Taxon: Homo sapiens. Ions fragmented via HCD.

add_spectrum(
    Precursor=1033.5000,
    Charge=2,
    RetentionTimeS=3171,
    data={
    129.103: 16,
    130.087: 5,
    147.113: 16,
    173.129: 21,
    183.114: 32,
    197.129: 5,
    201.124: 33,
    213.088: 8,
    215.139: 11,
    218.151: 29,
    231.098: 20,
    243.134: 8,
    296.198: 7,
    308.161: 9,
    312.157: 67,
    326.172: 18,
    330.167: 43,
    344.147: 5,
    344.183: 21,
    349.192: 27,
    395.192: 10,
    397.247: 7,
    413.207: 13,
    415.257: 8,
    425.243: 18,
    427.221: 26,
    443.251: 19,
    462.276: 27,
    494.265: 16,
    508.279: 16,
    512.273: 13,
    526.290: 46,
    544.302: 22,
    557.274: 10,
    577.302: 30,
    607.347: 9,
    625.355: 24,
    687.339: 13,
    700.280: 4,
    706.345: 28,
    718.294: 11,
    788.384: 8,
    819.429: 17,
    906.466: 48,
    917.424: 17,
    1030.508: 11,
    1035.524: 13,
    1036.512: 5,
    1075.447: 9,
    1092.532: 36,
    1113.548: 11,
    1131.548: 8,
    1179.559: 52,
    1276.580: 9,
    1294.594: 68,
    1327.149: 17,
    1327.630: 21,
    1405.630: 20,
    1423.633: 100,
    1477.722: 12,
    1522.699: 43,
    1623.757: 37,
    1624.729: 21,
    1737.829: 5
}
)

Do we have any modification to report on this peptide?
Negative.

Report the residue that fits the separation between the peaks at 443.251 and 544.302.
Delta = 101.051; match: threonine (T) (residue mass 101.048).

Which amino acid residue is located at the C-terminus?
Lysine (K)

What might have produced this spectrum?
{"VTELTVEDSGESLEDLMAK": "near certain, 99%"}

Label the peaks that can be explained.
147.113 y1 | 218.151 y2 | 349.192 y3 | 462.276 y4 | 577.302 y5 | 706.345 y6 | 819.429 y7 | 906.466 y8 | 1092.532 y10 | 1179.559 y11 | 1294.594 y12 | 1423.633 y13 | 1522.699 y14 | 1623.757 y15 | 201.124 b2 | 330.167 b3 | 443.251 b4 | 544.302 b5 | 129.103 y1-H2O | 130.087 y1-NH3 | 1276.580 y12-H2O | 1405.630 y13-H2O | 183.114 b2-H2O | 312.157 b3-H2O | 425.243 b4-H2O | 526.290 b5-H2O | 625.355 b6-H2O | 173.129 a2 | 415.257 a4 | 197.129 LT-H2O internal | 213.088 TE-H2O internal | 215.139 LT internal | 231.098 TE internal | 243.134 EL internal | 326.172 TEL-H2O internal | 344.147 VED internal | 344.183 TEL internal

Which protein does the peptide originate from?
Ubiquitin-like modifier-activating enzyme 5 (UBA5, Q9GZZ9), residues 382 to 400.

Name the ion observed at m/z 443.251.
Peak m/z 443.251 -> b4: the first 4 residues (VTEL), charge 1+.

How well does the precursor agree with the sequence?
Calc. m/z 1033.4959, error +4.0 ppm.

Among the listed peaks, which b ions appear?
b2, b3, b4 and b5.